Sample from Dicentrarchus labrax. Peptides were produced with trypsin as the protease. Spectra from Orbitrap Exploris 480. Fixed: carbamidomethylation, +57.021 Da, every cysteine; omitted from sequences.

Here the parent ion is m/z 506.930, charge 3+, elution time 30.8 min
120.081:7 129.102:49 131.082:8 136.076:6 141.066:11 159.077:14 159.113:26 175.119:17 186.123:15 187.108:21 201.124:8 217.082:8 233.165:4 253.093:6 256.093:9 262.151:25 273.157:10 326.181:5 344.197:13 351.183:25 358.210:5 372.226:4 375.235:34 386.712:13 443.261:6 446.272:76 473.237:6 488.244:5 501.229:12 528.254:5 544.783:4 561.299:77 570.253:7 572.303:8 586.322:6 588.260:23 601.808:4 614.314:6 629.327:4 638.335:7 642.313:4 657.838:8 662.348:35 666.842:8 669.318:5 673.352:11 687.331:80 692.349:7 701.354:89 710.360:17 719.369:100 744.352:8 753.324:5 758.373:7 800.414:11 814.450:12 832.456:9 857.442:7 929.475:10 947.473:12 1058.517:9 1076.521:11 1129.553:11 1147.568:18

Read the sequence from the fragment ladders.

Precursor record: m/z 506.930 | charge 3+ | neutral mass 1517.768 Da.

y series, reading in from the C-terminus, initial value water plus a proton (19.018):
y1 175.119: +156.101 = R
y2 262.151: +87.032 = S
y3 375.235: +113.084 = L/I
y4 446.272: +71.037 = A
y5 561.299: +115.027 = D
y6 662.348: +101.049 = T
y7 719.369: +57.021 = G
y8 832.456: +113.087 = L/I
y9 947.473: +115.017 = D
y10 1076.521: +129.048 = E
y11 1147.568: +71.047 = A
From the final y ion to the full peptide (MH+): 371.21 = a gap, not read here

The b-ion series, read from the N-terminus, with a start of 1.007 (one proton):
b2 187.108: +186.101 = possibly S + V (order not shown)
b4 372.226: +185.118 = possibly G + K (order not shown)
b5 443.261: +71.035 = A
b6 572.303: +129.042 = E
b7 687.331: +115.028 = D
b8 800.414: +113.083 = L/I
b9 857.442: +57.028 = G

Together the steps give (186.101 Da)(185.118 Da)AEDLGTDALSR, with each open stretch written as its mass. L is written for L/I.

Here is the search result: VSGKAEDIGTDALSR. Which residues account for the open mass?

VS accounts for the 186.101 gap (calc. 186.100).
GK accounts for the 185.118 gap (calc. 185.116).
Its calculated mass is 1517.769 Da, and the precursor gives 1517.768.

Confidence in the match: very high
Assignments:
175.119: y1 +R
262.151: y2 +S
375.235: y3 +L
446.272: y4 +A
561.299: y5 +D
662.348: y6 +T
719.369: y7 +G
832.456: y8 +I
947.473: y9 +D
1076.521: y10 +E
1147.568: y11 +A
638.335: y12++ +K
666.842: y13++ +G
710.360: y14++ +S
187.108: b2 +VS
372.226: b4 +GK
443.261: b5 +A
572.303: b6 +E
687.331: b7 +D
800.414: b8 +I
857.442: b9 +G
629.327: b13++
358.210: y3-NH3
701.354: y7-H2O
351.183: y7-H2O++
814.450: y8-H2O
929.475: y9-H2O
1058.517: y10-H2O
1129.553: y11-H2O
657.838: y13-H2O++
669.318: b7-H2O
528.254: b11-H2O++
159.113: a2
131.082: internal GT-CO
141.066: internal GT-H2O
159.077: internal GT
186.123: internal GK
201.124: internal LS
217.082: internal TD
273.157: internal SGK